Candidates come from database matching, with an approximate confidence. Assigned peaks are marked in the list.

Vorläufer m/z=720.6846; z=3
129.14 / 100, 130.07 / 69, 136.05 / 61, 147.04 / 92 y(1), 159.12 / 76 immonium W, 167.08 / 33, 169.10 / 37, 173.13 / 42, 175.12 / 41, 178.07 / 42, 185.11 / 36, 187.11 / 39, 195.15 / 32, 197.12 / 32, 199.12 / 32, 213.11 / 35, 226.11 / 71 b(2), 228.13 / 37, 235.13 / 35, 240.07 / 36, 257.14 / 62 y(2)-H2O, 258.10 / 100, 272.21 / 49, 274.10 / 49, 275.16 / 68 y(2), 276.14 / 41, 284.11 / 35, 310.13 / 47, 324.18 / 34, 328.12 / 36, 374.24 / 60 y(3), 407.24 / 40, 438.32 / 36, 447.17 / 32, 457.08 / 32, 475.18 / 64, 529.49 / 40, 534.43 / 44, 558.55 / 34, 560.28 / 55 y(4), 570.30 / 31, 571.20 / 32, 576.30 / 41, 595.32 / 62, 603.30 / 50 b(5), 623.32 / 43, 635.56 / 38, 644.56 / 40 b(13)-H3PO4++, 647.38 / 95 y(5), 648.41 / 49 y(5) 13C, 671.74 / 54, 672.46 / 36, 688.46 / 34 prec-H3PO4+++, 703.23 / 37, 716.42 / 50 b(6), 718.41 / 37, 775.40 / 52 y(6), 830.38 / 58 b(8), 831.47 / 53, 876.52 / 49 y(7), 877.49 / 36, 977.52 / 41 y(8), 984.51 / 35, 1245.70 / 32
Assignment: KPTEFIGGVS[+79.9663]STTQSWVQK
Confidence: likely
Also possible: KPTEFIGGVSS[+79.9663]TTQSWVQK - long shot
Localization is not certain.
Precursor neutral mass: 2159.032 Da

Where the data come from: The origin of the sample is Mus musculus. Spectra from Orbitrap Fusion Lumos. MS2 resolution: low (0.5 m/z tolerance).